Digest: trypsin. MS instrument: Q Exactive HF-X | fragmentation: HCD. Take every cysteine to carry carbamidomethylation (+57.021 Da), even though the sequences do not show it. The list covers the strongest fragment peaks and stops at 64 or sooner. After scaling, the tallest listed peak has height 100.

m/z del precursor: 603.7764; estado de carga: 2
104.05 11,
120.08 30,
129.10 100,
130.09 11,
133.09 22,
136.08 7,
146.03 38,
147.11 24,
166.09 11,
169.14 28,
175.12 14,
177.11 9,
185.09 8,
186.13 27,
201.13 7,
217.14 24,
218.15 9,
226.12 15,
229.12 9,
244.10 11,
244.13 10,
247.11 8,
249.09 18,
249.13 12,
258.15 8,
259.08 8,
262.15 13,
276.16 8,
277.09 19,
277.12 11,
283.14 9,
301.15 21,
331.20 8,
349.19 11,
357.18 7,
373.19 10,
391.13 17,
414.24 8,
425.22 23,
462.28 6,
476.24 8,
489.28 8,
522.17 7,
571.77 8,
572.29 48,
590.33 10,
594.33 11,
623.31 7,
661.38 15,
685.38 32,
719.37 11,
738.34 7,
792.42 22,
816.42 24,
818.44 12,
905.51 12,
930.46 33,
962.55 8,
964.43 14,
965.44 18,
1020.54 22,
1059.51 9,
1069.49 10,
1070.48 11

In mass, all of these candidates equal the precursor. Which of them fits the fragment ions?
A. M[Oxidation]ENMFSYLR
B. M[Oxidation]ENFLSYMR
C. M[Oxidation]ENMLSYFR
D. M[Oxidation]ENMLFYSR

D

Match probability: 0.99
Fragment ions: [(104.05, "imm(M)"), (120.08, "imm(F)"), (136.08, "imm(Y)"), (175.12, "y1"), (249.09, "a2"), (259.08, "b2-H2O"), (262.15, "y2"), (277.09, "b2"), (391.13, "b3"), (425.22, "y3"), (522.17, "b4"), (571.77, "precursor-CH4SO(2+)"), (572.29, "y4"), (685.38, "y5"), (816.42, "y6"), (930.46, "y7"), (1059.51, "y8")]
Further peaks fit a co-eluting peptide: GKDIMAQIMAK [z=2] - y1 147.11, b2 186.13, y2 218.15, b3 301.15, y3 349.19, b4 414.24, y4 462.28, y6 661.38, y7 792.42, y8 905.51, y9 1020.54